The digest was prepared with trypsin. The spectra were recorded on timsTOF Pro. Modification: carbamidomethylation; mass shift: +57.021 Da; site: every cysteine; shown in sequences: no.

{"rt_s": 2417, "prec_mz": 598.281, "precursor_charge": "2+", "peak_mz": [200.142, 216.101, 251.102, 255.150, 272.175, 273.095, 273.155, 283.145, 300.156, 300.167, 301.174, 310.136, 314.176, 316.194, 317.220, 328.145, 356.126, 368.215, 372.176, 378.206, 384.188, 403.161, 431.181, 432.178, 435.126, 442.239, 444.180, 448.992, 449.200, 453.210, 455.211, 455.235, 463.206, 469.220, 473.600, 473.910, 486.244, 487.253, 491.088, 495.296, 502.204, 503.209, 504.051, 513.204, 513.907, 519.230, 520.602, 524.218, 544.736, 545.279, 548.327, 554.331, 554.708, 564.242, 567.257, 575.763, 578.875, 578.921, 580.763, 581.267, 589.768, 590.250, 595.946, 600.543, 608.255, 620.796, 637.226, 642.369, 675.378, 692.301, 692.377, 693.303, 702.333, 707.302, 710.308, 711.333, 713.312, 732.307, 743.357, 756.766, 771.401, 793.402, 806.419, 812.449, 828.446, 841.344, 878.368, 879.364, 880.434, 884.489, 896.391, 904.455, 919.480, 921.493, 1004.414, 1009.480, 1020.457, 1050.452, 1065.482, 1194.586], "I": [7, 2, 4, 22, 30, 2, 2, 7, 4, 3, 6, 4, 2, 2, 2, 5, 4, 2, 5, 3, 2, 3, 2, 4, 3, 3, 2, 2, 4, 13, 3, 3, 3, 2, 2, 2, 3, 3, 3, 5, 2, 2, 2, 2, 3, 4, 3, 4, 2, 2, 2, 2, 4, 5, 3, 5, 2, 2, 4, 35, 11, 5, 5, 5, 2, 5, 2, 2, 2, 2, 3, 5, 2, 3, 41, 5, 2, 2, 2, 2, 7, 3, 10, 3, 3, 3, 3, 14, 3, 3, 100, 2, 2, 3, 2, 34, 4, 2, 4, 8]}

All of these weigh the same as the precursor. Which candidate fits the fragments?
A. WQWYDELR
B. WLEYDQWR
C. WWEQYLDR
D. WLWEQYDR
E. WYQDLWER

WLWEQYDR, labeled D. Series b and y, matched ions: 1 for A, 4 for B, 2 for C, 8 for D and 1 for E.

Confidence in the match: 0.99
Labelled peaks: a2 = 272.175, b2 = 300.167, y3 = 453.210, b3 = 486.244, y4-NH3 = 564.242, y4 = 581.267, parent-NH3²⁺ = 589.768, y5-H2O = 692.301, y5 = 710.308, b5 = 743.357, y6-H2O = 878.368, y6-NH3 = 879.364, y6 = 896.391, b7-NH3 = 1004.414, y7 = 1009.480